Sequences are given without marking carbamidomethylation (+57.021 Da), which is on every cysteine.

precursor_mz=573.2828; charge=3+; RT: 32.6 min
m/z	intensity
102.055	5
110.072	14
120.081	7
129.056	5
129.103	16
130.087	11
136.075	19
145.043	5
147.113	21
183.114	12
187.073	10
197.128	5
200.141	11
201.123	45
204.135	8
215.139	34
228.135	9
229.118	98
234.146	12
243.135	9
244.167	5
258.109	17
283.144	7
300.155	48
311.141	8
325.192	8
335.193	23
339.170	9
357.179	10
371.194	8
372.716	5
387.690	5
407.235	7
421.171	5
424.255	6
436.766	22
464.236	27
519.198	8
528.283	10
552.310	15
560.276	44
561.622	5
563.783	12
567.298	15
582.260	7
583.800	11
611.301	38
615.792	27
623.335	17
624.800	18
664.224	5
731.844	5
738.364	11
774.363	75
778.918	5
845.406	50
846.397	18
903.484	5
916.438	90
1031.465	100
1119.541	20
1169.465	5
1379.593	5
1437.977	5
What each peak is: [(102.055, "imm. E"), (120.081, "imm. F"), (129.103, "y1-H2O"), (130.087, "y1-NH3"), (136.075, "imm. Y"), (147.113, "y1"), (187.073, "DA internal"), (201.123, "ID-CO internal"), (229.118, "ID internal"), (234.146, "y2"), (258.109, "DAA internal"), (283.144, "YF-CO internal"), (300.155, "IDA internal"), (311.141, "YF internal"), (335.193, "y3"), (371.194, "IDAA internal"), (387.690, "y6^2"), (421.171, "DAAY internal"), (464.236, "y4"), (563.783, "y10-H2O^2"), (611.301, "y5"), (774.363, "y6"), (845.406, "y7"), (916.438, "y8"), (1031.465, "y9")]
Putative IDs:
* (ac)-AFQGKIDAAYFETSK, probability 0.98
Formula: C79H116N18O25; Calculated mass: 1716.8359 Da; Precursor mass error: -5.4 ppm; Bonds covered: 9 of 14; Source protein: Gamma-tubulin complex component 3 (TUBGCP3, Q96CW5); Protein positions: 529-543; Taxon: Homo sapiens; Observed mass: 1716.827 Da; Stretches of unproven order: A1-I6

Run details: Biological source: Homo sapiens. Fragmentation | HCD.